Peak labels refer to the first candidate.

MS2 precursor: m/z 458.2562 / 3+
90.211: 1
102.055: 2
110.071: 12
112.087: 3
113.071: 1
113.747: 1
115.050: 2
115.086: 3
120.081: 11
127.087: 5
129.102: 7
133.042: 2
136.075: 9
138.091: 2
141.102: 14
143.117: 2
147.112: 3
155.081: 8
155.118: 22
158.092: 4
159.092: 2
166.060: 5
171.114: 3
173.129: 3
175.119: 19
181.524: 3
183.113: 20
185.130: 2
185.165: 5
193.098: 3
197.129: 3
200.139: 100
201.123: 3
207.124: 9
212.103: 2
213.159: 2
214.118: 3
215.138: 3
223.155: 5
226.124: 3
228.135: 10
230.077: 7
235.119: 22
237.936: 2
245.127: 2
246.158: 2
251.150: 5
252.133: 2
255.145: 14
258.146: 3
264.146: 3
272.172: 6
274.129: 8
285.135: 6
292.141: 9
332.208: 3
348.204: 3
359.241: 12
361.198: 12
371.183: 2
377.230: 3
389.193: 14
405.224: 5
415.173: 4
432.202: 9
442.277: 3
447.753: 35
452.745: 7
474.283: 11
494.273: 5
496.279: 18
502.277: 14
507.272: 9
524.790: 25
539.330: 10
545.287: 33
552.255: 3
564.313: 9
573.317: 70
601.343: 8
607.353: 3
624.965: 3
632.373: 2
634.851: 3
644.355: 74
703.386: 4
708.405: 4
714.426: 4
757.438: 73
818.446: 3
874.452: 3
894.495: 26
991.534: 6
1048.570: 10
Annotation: 200.139 a2, 644.355 y5, 757.438 y6, 573.317 y10²⁺, 447.753 y7²⁺, 545.287 y4, 894.495 y7, 524.790 y9²⁺, 235.119 PH internal, 175.119 y1, 496.279 y8²⁺, 502.277 PGPHL internal, 389.193 PGPH internal, 255.145 y2-NH3, 110.071 immonium H, 1048.570 y9, 228.135 b2, 207.124 PH-CO internal, 292.141 GPH internal, 432.202 y3, 155.081 PG internal, 601.343 PGPHLV internal, 272.172 y2, 223.155 HL-CO internal, 251.150 HL internal, 185.165 LV-CO internal, 127.087 PG-CO internal, 405.224 GPHL internal, 158.092 y1-NH3, 415.173 y3-NH3, 348.204 PHL internal, 112.087 immonium R-NH3, 213.159 LV internal, 252.133 PGP internal, 133.042 immonium C(cam)
Sequence: NIPGPHLVIC(+57.02)PR 99%
Modified residues: carbamidomethylation on C10
Formula: C61H101N19O15S
Theoretical neutral mass: 1371.7445 Da
Share of listed intensity explained: 69%
Neutral mass: 1371.747 Da

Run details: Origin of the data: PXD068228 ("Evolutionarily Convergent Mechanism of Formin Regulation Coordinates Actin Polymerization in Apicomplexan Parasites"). Taxon: Toxoplasma gondii ME49. Sample details: strain: ME49; extract: in-gel tryptic digest. The digest was prepared with trypsin. Analysis was carried out on Orbitrap Eclipse.